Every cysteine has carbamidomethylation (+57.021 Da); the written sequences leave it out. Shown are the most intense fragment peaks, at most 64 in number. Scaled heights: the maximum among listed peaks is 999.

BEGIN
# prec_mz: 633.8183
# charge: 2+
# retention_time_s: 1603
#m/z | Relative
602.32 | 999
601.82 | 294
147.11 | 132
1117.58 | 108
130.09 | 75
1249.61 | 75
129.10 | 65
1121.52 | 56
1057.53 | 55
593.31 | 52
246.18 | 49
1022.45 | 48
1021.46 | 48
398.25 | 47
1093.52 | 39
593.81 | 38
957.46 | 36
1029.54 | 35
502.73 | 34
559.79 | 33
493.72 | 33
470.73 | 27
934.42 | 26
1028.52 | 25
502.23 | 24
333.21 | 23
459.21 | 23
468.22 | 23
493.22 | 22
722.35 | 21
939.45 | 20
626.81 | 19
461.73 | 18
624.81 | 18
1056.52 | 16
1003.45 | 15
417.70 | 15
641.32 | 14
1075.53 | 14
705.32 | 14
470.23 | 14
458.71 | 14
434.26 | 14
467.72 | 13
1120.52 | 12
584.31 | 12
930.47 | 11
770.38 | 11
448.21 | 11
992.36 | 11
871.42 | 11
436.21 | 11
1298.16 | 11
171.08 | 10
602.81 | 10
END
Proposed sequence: RIQCM[+15.9949]QTSVK
Confidence in the match: 0.99
Mods: oxidation on M5; Molecular formula: C50H91N17O17S2; Calculated mass: 1265.6220 Da; Mass error: +0.0 ppm; Matched intensity: 33%; Backbone bonds with an ion: 6 of 9; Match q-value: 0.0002; Observed mass: 1265.622 Da
Ion assignments: 129.10 is y1-H2O | 130.09 is y1-NH3 | 147.11 is y1 | 246.18 is y2 | 333.21 is y3 | 398.25 is b3 | 434.26 is y4 | 458.71 is b7-H2O++ | 459.21 is b7-NH3++ | 467.72 is b7++ | 502.23 is b8-H2O++ | 601.82 is p-CH4SO++ | 624.81 is p-H2O++ | 641.32 is b5-CH4SO | 705.32 is b5 | 934.42 is b7 | 957.46 is b8-CH4SO | 1003.45 is b8-H2O | 1021.46 is b8 | 1120.52 is b9

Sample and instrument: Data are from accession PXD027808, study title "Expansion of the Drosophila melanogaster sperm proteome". Sample species: Drosophila melanogaster. Proteomic analysis of sperm isolated from seminal vesicles of Drosophila melanogaster males to expand the sperm proteome. Sperm came from 7-day-old virgin and mated males, about 300 males pooled per replicate, with two biological replicates per condition planned. Recorded for this sample: strain: w1118; material: sperm from seminal vesicles; time: 7 days old; medium: cornmeal medium. Digest: trypsin. Spectra were acquired on Q Exactive.